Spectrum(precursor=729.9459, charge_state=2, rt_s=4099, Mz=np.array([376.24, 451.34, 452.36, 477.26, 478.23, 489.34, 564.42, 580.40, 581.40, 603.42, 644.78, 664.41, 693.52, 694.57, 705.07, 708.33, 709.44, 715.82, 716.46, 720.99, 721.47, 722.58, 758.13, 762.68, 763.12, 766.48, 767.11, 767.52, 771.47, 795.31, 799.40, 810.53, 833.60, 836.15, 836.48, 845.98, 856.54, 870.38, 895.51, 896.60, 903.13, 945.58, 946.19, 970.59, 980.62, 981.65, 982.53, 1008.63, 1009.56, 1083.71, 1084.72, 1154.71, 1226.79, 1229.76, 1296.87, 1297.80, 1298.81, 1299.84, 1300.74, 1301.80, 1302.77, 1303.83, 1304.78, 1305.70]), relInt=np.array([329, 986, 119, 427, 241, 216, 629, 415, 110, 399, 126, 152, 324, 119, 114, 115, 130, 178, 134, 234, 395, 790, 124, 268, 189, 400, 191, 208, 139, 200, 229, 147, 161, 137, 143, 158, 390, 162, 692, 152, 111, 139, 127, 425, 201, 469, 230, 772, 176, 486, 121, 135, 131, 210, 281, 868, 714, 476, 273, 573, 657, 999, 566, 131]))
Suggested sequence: [+304.2071]-ALNYEIK[+304.2071], probability 0.99
Formula: C55[13C]14H113N11[15N]4O18
Mass error: +2.3 ppm
Explained intensity: 36%
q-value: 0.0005
Protein's organism: Macaca mulatta
Annotation: 376.24 [b1], 451.34 [y1], 452.36 [y1 isotope], 489.34 [b2], 564.42 [y2], 603.42 [b3], 693.52 [y3], 694.57 [y3 isotope], 720.99 [precursor-H2O++], 766.48 [b4], 856.54 [y4], 895.51 [b5], 896.60 [b5 isotope], 970.59 [y5], 980.62 [a6], 1008.63 [b6], 1009.56 [b6 isotope], 1083.71 [y6], 1084.72 [y6 isotope]

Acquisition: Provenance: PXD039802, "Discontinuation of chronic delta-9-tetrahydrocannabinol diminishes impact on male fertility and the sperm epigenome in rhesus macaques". The analysed material came from Macaca mulatta. Adult male rhesus macaques consumed daily THC edibles with stepwise dose increases, then stopped THC; each animal served as its own control. Seminal fluid was sampled before THC, at moderate and heavy THC doses, and after discontinuation, and compared by TMT quantitative proteomics. Recorded for this sample: run type: fraction series; material: seminal fluid; mixed conditions: pre-THC, moderate THC, heavy THC and post-discontinuation samples plus pooled reference. Digestion enzyme: trypsin. Data were collected on Orbitrap Fusion. The fragment scans are low resolution (about ±0.5 m/z).